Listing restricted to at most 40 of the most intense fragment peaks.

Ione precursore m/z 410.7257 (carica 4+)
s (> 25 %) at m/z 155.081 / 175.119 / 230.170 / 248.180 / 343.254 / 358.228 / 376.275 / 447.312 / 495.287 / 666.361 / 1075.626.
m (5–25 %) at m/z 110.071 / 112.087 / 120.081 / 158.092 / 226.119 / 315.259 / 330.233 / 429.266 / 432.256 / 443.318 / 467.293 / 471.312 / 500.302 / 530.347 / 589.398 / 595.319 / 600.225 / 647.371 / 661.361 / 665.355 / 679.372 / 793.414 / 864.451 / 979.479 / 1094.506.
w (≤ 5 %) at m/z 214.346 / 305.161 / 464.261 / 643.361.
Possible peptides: {"(tmt)-GAHPSGGADDVAK(tmt)": "99%"}
Chemical formula: C64[13C]8H116N18[15N]2O23
Monoisotopic mass: 1638.8731 Da
Explained intensity: 43%
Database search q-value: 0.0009
Source protein: Cytoskeleton-associated protein 4 (CKAP4, Q07065)
Protein positions: 22-34
Neutral mass: 1638.874 Da
Stretches of unproven order: G1-A2, P4-S5
What each peak is: y2+ = 447.312 | b3+ = 495.287 | y1+ = 376.275 | tag ion = 230.170 | b2+ = 358.228 | b10+ = 1094.506 | a3+ = 467.293 | b7+ = 793.414 | b9+ = 979.479 | Imm-H = 110.071 | a2+ = 330.233 | b5+ = 679.372 | b8+ = 864.451 | b5-H2O+ = 661.361

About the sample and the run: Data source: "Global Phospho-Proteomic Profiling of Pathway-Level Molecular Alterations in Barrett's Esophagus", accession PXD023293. Origin (species): Homo sapiens. Proteins were cut into peptides with trypsin. Mass spectrometer used: Q Exactive HF-X. The peak lists were processed by MaxQuant, which moves fragments of known charge to their 1+ m/z.